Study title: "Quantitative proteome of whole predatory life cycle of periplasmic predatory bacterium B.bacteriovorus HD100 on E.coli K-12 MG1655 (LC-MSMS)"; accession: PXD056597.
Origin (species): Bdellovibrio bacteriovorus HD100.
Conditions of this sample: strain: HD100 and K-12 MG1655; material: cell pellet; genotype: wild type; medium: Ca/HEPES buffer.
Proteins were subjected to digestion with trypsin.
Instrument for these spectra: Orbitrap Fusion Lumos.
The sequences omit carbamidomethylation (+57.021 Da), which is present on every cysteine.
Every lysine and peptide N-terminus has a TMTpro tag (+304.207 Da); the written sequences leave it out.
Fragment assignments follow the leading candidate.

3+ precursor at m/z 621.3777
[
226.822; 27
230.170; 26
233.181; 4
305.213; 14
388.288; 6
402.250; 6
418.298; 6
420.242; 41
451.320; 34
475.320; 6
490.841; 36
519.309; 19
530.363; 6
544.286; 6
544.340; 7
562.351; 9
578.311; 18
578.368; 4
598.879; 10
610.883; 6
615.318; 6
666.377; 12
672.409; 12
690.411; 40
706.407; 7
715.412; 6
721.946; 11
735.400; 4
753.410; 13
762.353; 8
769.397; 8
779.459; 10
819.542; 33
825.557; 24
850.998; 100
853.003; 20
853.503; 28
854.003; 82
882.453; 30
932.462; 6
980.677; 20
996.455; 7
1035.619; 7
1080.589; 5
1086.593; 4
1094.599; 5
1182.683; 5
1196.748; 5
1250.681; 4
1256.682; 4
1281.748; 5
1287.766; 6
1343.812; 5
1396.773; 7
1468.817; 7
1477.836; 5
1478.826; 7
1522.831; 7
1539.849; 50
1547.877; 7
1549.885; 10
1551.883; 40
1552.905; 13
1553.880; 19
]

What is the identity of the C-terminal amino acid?
Lysine (K).

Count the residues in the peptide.
Peptide length = 8 residues.

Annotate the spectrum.
451.320 y(1)
980.677 y(3)
490.841 y(3)++
1196.748 y(5)
598.879 y(5)++
1343.812 y(6)
672.409 y(6)++
721.946 y(7)++
420.242 b(1)
519.309 b(2)
666.377 b(3)
753.410 b(4)
882.453 b(5)
706.407 b(7)++
735.400 b(4)-H2O
305.213 whole tag

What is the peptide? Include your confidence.
DVFSEPKK
Est. probability: 99%

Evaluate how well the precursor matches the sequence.
Calc. m/z 621.3783, error -1.0 ppm.

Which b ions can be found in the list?
b1, b2, b3, b4, b5 and b7.

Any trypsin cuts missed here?
Cleavage did not occur after K7; the total is 1.